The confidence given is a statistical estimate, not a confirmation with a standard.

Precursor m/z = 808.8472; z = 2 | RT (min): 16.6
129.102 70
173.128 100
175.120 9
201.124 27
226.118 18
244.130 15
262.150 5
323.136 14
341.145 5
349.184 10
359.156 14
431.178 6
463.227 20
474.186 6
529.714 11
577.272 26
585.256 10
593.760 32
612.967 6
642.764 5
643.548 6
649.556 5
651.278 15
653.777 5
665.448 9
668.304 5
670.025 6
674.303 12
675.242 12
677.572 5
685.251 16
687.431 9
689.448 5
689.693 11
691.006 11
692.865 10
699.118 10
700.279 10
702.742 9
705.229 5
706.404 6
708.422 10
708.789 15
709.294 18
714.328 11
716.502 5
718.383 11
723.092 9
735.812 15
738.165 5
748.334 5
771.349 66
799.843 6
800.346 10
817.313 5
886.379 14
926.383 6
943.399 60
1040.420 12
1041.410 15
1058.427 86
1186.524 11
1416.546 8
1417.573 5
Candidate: SIDDKN[Deamidated]GDGHNNSSR
Estimated probability: 99%
Alternative assignments: n/a
Mods: deamidation on N6; Bond coverage: 13 of 14; From protein: ARS-binding factor 1 (ABF1, P14164); Organism: Saccharomyces cerevisiae
Fragment matches:
173.128,a2
175.120,y1
201.124,b2
244.130,internal-DK
262.150,y2
349.184,y3
359.156,internal-DDK
431.178,b4
463.227,y4
474.186,internal-DDKN[Deamidated]
529.714,y10²⁺
577.272,y5
585.256,y11-NH3²⁺
593.760,y11²⁺
642.764,y12-NH3²⁺
651.278,y12²⁺
674.303,b6
700.279,y13-NH3²⁺
708.789,y13²⁺
709.294,y13²⁺ iso1
714.328,y6
771.349,y7
799.843,precursor-H2O²⁺
800.346,precursor-NH3²⁺
886.379,y8
926.383,y9-NH3
943.399,y9
1040.420,b10
1041.410,y10-NH3
1058.427,y10
1186.524,y11

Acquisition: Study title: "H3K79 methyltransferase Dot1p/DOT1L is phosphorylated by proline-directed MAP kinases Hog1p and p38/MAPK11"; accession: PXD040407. The specimen is from Saccharomyces cerevisiae. Recorded for this sample: material: purified Dot1p protein (gel band). The peptides come from proteins digested with trypsin. Instrument = Q Exactive HF.